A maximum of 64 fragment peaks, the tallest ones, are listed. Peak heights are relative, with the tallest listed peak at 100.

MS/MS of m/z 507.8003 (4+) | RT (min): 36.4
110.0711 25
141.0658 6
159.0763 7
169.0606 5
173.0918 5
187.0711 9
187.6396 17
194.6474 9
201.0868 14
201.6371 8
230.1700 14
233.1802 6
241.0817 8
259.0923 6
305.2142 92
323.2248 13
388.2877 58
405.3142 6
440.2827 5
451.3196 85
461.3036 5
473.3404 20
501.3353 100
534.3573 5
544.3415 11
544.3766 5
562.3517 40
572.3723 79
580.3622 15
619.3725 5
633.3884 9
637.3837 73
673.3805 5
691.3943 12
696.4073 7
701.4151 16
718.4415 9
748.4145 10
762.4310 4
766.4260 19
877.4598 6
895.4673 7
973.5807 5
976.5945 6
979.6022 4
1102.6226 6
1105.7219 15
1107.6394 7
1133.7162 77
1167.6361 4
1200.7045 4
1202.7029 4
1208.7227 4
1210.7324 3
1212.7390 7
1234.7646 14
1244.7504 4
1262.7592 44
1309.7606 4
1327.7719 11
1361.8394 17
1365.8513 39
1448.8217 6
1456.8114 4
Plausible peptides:
- (tmtpro)-PVAEK(tmtpro)EEGEK(tmtpro) | near certain
Modified residues: a TMTpro tag on the N-terminus, a TMTpro tag on K5 and a TMTpro tag on K10; Formula: C71[13C]21H153N15[15N]6O28; Calculated mass: 2027.1721 Da; Error: +0.0 ppm; Share of listed intensity explained: 73%; Bonds covered: 8 of 9; Observed mass: 2027.172 Da; Stretches of unproven order: P1-V2
Peak labels: 451.3196 = y1 | 580.3622 = y2 | 637.3837 = y3 | 766.4260 = y4 | 895.4673 = y5 | 1327.7719 = y6 | 1456.8114 = y7 | 501.3353 = b2 | 572.3723 = b3 | 701.4151 = b4 | 1133.7162 = b5 | 1262.7592 = b6 | 696.4073 = b7^2+ | 1448.8217 = b8 | 562.3517 = y2-H2O | 619.3725 = y3-H2O | 748.4145 = y4-H2O | 877.4598 = y5-H2O | 1309.7606 = y6-H2O | 1244.7504 = b6-H2O | 473.3404 = a2 | 544.3766 = a3 | 1105.7219 = a5 | 1234.7646 = a6 | 159.0763 = internal EG-CO | 169.0606 = internal EG-H2O | 173.0918 = internal AE-CO | 187.0711 = internal EG | 201.0868 = internal AE | 241.0817 = internal EE-H2O | 259.0923 = internal EE | 633.3884 = internal AEK(tmtpro) | 673.3805 = internal EK(tmtpro)E-H2O | 691.3943 = internal EK(tmtpro)E | 762.4310 = internal AEK(tmtpro)E | 305.2142 = whole tag

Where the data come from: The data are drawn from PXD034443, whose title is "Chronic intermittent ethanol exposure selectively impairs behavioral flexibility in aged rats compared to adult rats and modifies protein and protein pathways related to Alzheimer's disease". Source organism: Rattus norvegicus. Experimental condition: material: hippocampus; time: young adult (8 weeks old at start); tmt mix: ethanol gavage and water gavage rats; fraction: 23. The proteins had been digested by trypsin. Instrument used: Q Exactive HF.